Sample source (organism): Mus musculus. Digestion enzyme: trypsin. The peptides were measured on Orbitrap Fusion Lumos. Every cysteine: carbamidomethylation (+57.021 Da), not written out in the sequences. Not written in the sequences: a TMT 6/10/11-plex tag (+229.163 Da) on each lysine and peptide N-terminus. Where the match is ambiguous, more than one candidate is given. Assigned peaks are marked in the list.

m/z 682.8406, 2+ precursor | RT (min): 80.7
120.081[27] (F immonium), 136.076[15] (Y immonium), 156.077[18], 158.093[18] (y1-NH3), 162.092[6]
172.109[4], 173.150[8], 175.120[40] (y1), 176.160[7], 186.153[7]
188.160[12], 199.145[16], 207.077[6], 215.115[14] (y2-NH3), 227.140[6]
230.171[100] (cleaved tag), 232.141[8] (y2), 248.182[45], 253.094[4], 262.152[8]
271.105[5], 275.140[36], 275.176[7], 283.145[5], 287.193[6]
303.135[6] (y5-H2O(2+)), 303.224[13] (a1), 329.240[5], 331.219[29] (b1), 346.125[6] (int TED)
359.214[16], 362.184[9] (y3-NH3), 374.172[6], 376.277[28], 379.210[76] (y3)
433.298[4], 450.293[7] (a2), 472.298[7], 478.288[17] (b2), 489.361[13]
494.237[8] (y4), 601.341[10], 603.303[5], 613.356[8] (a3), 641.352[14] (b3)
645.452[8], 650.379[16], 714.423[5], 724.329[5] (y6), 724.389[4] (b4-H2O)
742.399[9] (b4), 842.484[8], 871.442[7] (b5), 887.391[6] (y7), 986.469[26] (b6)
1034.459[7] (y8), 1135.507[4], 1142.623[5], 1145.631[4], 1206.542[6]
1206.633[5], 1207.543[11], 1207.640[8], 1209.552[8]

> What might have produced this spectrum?
TFYTEDFGR
Certainty: 99%
Runners-up: none

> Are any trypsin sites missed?
No missed cleavages.